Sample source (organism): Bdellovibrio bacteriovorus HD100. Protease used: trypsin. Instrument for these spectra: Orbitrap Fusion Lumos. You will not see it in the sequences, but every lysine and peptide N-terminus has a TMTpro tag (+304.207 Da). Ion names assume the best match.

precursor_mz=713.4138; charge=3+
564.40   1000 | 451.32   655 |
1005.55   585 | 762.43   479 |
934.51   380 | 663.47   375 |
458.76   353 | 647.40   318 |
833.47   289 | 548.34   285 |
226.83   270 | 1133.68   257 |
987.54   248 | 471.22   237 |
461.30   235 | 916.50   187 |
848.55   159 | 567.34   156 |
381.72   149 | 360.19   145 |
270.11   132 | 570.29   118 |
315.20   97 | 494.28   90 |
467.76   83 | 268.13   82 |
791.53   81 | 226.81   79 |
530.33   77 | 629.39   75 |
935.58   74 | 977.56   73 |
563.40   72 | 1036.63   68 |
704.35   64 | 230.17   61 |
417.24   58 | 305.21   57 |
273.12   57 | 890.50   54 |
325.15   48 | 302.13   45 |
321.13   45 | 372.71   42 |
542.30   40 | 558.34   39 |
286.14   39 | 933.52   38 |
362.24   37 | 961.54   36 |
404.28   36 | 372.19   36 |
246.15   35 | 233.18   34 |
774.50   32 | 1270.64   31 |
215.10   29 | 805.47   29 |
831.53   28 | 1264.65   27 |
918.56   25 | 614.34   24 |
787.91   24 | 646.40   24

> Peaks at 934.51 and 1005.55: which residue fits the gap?
Gap of 71.04 observed, consistent with residue mass 71.04 for alanine (A).

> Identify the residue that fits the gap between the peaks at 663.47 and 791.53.
The separation is 128.06, consistent with glutamine (Q) at residue mass 128.06.

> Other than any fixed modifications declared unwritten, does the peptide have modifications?
No.

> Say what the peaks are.
y1 +K 451.32
y2 +L 564.40
y3 +V 663.47
y4 +Q 791.53
y5 +G 848.55
y6 +S 935.58
y7 +T 1036.63
y8 +P 1133.68
y8++ 567.34
b1 +G 362.24
b2 +V 461.30
b3 +S 548.34
b4 +V 647.40
b5 +D 762.43
b6 +A 833.47
b7 +T 934.51
b8 +A 1005.55
y4-NH3 774.50
y5-NH3 831.53
y6-NH3 918.56
y8-H2O++ 558.34
b3-H2O 530.33
b4-H2O 629.39
b7-H2O 916.50
b8-H2O 987.54
a6 805.47
a8 977.56
internal-VD 215.10
internal-SGQ 273.12
internal-VDA 286.14
internal-SVD 302.13
internal-SGQV 372.19
internal-PTSGQ 471.22
internal-PTSGQV 570.29
cleaved tag 305.21

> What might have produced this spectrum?
GVSVDATAPTSGQVLK (0.99)